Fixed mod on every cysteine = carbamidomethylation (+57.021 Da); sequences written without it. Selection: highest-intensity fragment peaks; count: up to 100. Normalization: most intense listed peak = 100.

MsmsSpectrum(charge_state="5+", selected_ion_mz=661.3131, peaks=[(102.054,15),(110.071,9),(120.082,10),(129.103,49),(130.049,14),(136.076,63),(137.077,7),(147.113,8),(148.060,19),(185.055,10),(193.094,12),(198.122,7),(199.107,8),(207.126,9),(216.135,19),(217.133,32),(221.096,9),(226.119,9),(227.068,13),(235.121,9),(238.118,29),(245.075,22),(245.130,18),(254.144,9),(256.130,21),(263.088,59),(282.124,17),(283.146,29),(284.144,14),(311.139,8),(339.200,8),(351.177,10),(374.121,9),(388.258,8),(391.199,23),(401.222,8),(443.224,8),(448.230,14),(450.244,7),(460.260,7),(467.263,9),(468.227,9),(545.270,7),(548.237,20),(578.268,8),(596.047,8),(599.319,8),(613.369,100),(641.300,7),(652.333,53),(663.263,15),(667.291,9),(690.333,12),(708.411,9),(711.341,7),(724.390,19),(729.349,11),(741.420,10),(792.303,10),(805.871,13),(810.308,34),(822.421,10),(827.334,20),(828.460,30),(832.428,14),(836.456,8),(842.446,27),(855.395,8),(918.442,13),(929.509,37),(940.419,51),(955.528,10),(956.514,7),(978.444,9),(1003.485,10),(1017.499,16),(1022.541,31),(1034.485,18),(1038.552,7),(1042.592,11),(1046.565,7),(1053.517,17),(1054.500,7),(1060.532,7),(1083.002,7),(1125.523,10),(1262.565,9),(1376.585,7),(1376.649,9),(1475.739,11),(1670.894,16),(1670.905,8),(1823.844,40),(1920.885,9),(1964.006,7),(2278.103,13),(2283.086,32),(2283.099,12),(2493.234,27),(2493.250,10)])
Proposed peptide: SKPFPWGDGNHTLFHNPHVNPLPTGYEDE
Estimated confidence: probable
Molecular formula: C151H208N40O45; Theoretical neutral mass: 3301.5217 Da; Precursor mass error: +2.2 ppm; Share of listed intensity explained: 30%; Bond coverage: 7 of 28; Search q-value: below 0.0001; Source protein: Cytochrome c oxidase subunit (COX6A1, A0A4X1T7E7); Location: 83-111; Protein's organism: Sus scrofa; Order not fixed by the main ion series: S1-K2, P3-F4, P5-N16, P17-N20, P21-L22, P23-E27
Fragment assignments: immonium Y at 136.08 | y2 at 263.09 | y7 at 810.31 | b20 at 2283.09 | PTG-H2O internal at 238.12 | b22 at 2493.23 | y2-H2O at 245.08 | PTG internal at 256.13 | PTGYE internal at 548.24 | y1 at 148.06 | b2 at 216.14 | immonium E at 102.05 | PTGYED internal at 663.26 | NPHV internal at 448.23 | y1-H2O at 130.05 | b16²⁺ at 918.44 | immonium F at 120.08 | y7-H2O at 792.30 | HVN internal at 351.18 | y3-H2O at 374.12 | immonium H at 110.07 | b4-NH3 at 443.22 | b2-NH3 at 199.11 | b4 at 460.26 | b2-H2O at 198.12

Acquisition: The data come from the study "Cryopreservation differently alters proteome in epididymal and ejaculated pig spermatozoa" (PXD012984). The biological source of the sample is Sus scrofa domesticus. Conditions of this sample: material: spermatozoa. The protease here was trypsin. Instrument: TripleTOF 5600.